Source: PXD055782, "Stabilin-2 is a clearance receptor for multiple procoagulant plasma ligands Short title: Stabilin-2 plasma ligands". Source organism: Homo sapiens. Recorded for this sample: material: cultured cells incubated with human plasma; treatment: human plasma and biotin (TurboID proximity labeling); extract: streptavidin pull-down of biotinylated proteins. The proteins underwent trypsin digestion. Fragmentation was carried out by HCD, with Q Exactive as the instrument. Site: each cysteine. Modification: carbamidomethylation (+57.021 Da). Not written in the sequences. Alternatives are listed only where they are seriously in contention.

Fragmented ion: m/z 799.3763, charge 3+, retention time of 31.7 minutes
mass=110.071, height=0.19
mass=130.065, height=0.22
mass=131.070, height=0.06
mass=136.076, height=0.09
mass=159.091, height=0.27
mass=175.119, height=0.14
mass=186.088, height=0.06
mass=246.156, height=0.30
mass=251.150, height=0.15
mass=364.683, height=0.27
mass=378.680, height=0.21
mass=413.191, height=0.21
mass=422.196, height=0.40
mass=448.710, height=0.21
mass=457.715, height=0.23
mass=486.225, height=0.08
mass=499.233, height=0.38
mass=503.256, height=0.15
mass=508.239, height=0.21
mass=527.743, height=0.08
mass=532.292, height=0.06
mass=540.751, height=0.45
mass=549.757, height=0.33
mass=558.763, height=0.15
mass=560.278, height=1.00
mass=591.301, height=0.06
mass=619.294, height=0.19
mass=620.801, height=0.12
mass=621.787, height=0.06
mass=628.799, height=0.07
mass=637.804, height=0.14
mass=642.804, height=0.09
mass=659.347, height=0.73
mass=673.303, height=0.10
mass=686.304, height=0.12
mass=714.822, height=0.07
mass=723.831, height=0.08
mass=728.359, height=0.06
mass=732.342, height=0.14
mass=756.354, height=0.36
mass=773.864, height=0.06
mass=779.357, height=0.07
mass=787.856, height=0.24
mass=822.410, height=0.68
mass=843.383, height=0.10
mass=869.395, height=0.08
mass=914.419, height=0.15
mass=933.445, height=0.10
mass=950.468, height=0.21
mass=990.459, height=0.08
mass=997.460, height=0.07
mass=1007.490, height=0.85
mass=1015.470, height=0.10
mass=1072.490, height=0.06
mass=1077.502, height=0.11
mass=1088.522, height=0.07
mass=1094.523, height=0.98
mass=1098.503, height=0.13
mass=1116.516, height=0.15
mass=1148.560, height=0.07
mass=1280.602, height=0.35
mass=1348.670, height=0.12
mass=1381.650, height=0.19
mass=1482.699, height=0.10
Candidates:
#1 NYRNAHSATTWSGQYVGGAEAR [99%]
Chemical formula: C102H150N34O34
Calculated monoisotopic mass: 2395.1054 Da
Precursor error: +0.7 ppm
Intensity explained: 81%
Bonds covered: 15 of 21
From protein: Streptavidin (P22629)
Taxon: Streptomyces avidinii
Specificity: one end was not made by the enzyme
Order not fixed by the main ion series: N1-A5, G18-E20
Assignments: y(6) 560.278, y(11) 1094.523, y(10) 1007.490, y(7) 659.347, y(8) 822.410, b(7)^2 422.196, b(9)-H2O^2 499.233, b(6) 756.354, y(12) 1280.602, b(10)-H2O^2 549.757, y(2) 246.156, W immonium 159.091, b(14)^2 787.856, b(8)^2 457.715, b(7)-H2O^2 413.191, y(9) 950.468, b(8)-H2O^2 448.710, b(6)^2 378.680, b(9)^2 508.239, b(5) 619.294, y(13) 1381.650, H immonium 110.071, b(8) 914.419, b(10)^2 558.763, y(5) 503.256, b(10) 1116.516, y(1) 175.119, b(10)-H2O 1098.503, y(11)-NH3 1077.502, y(9)-NH3 933.445, y(14) 1482.699, b(9) 1015.470, b(7) 843.383, Y immonium 136.076, y(10)-NH3 990.459, b(15)^2 869.395, b(13)^2 723.831, b(13)-H2O^2 714.822, b(9)-H2O 997.460, a(10) 1088.522, a(5) 591.301, int NA 186.088, a(6) 728.359